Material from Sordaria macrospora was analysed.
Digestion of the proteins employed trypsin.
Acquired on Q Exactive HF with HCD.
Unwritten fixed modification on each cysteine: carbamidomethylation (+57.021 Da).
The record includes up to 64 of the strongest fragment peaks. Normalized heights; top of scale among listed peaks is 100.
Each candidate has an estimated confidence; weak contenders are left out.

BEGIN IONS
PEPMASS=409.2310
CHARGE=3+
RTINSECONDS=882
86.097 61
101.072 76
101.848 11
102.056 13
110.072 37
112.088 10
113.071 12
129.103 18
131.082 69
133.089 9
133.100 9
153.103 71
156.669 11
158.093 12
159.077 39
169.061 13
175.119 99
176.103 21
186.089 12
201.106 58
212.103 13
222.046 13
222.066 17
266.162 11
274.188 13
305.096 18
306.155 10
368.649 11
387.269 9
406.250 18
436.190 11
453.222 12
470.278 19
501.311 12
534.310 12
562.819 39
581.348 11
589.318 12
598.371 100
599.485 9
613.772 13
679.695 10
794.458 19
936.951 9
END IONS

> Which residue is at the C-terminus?
R (arginine).

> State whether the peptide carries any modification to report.
No reportable modification.

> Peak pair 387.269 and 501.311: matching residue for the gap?
Gap: 114.042 | Match: asparagine (N) | Residue mass: 114.043

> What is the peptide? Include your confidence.
TGQQGRPNIVR, 99%

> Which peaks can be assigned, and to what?
  598.371 y5
  175.119 y1
  101.072 imm Q
  131.082 a2
  86.097 imm L/I
  159.077 b2
  562.819 y10++
  470.278 y8++
  794.458 y7-NH3
  406.250 y7++
  212.103 int(PN)
  274.188 y2
  186.089 int(GQ)
  534.310 y9++
  158.093 y1-NH3
  501.311 y4
  581.348 y5-NH3
  112.088 imm R-NH3
  387.269 y3